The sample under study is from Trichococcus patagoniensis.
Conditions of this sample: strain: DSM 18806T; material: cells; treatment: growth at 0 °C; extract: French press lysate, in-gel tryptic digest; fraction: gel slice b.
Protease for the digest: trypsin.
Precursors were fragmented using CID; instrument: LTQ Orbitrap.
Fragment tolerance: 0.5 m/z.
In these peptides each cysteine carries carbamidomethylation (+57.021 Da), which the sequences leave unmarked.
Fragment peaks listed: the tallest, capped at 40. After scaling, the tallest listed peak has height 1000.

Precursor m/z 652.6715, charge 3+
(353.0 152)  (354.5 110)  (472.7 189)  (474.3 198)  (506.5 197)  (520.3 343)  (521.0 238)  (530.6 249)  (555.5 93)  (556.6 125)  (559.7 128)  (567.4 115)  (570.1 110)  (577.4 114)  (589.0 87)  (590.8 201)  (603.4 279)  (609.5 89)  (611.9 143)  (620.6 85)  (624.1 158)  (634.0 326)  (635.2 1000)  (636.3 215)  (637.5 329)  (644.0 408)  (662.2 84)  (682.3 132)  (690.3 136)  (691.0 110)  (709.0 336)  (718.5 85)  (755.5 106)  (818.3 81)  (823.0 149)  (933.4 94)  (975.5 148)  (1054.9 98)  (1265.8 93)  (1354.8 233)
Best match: YGLIAFASSLDQIGPM(+15.99)TR (highly likely, 90%)
Modifications: oxidation on M16; Formula: C87H138N22O27S; Bond coverage: 7 of 17; Protein: Glutamyl-tRNA(Gln) amidotransferase subunit A (gatA, A0A2T5IMB0); Location: 199-216; Order taken from the database: Y1-I4, A5-S8, S9-L10, P15-R18
Peak identities: y4+ (520.3), y10++ (567.4), b11++ (570.1), y5+ (577.4), b12++ (634.0), y12-H2O++ or a6+ (637.5), y6+ (690.3), b7-H2O+ or b14++ (718.5), y14++ (755.5), y7+ (818.3), y8+ (933.4)